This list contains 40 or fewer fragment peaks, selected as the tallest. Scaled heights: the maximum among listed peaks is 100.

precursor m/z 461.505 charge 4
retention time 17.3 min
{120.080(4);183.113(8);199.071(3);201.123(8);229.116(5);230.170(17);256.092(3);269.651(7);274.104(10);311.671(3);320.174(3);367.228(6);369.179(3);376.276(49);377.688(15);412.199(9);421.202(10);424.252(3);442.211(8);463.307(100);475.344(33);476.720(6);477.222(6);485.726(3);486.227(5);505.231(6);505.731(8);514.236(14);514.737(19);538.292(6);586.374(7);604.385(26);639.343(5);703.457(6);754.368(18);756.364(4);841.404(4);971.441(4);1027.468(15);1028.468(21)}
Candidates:
  (+229.16)-HGNTDSEGIVEVK(+229.16)	99%
PTMs: a TMT 6/10/11-plex tag on the N-terminus and a TMT 6/10/11-plex tag on K13 | Chemical formula: C73[13C]8H133N19[15N]2O27 | Calculated mass: 1841.9889 Da | Cleavages seen: 12 of 12 | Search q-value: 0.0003 | Protein's organism: Homo sapiens | Observed mass: 1841.991 Da | Stretches of unproven order: none
Peak annotations: 201.123 = internal VE-CO | 229.116 = internal VE | 230.170 = cleaved tag | 256.092 = internal SEG-H2O | 269.651 = b_3++ | 274.104 = internal SEG | 320.174 = b_4++ | 367.228 = b_1 | 369.179 = b_5-NH3++ | 376.276 = y_1 | 377.688 = b_5++ | 412.199 = b_6-H2O++ | 421.202 = b_6++ | 424.252 = b_2 | 475.344 = y_2 | 476.720 = b_7-H2O++ | 477.222 = b_7-H2O++ iso1 | 485.726 = b_7++ | 505.231 = b_8-H2O++ | 514.236 = b_8++ | 538.292 = b_3 | 586.374 = y_3-H2O | 604.385 = y_3 | 639.343 = b_4 | 703.457 = y_4 | 754.368 = b_5 | 841.404 = b_6 | 1027.468 = b_8

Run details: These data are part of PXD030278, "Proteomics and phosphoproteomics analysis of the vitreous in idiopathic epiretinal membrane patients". Organism of origin: Homo sapiens. Experimental condition: material: vitreous humor. Enzyme: trypsin. Data were collected with HCD fragmentation on Orbitrap Exploris 480.